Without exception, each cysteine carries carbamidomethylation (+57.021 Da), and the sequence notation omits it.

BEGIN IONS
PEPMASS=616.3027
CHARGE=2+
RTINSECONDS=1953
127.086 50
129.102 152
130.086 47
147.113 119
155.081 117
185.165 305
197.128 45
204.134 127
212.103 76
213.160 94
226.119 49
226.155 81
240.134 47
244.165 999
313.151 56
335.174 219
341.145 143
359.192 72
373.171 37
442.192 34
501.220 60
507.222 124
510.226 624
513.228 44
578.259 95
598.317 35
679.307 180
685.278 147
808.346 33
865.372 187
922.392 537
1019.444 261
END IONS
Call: VLPGGETAGDMGK
P(correct): 0.99
Formula: C51H86N14O19S
Theoretical neutral mass: 1230.5914 Da
Error: -0.5 ppm
Identified fragments:
510.226: y11²⁺
922.392: y10
185.165: a2
1019.444: y11
335.174: y3
865.372: y9
679.307: y7
129.102: y1-H2O
341.145: internal PGGE
204.134: y2
507.222: y5
147.113: y1
155.081: internal PG
578.259: y6
213.160: b2
212.103: internal PGG
501.220: y11-H2O²⁺
127.086: internal PG-CO
130.086: y1-NH3
513.228: internal PGGETA
442.192: internal PGGET
808.346: y8

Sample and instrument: Sample species: Homo sapiens. Conditions of this sample: clinical group: histologically normal; time: adult; material: B cells; extract: basic reversed-phase peptide fractionation; method: basic reversed-phase fractionation, LTQ Orbitrap Elite; fraction: 02. Precursor fragmentation: HCD.